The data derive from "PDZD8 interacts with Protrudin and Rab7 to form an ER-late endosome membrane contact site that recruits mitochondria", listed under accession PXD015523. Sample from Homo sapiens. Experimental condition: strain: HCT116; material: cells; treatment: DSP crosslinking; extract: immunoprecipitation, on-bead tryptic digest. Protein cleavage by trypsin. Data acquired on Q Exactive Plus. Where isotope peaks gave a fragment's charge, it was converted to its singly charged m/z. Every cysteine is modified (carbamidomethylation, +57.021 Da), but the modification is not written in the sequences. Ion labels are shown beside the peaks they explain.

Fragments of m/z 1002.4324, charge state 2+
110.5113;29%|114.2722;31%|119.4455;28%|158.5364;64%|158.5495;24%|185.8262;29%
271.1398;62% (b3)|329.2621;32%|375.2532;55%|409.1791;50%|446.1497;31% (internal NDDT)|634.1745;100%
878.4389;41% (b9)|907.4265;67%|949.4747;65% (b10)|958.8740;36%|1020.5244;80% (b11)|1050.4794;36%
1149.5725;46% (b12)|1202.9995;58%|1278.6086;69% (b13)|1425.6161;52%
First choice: NGVIQHTGAAAEEFNDDTD
Assignment confidence: strong
Chemical formula: C82H122N24O35
Calculated mass: 2002.8504 Da
Backbone bonds with an ion: 6 of 18
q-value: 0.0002
Protein match: E3 ubiquitin-protein ligase RNF139 (RNF139, Q8WU17)
Order taken from the database: N1-V3, I4-A9, F14-D19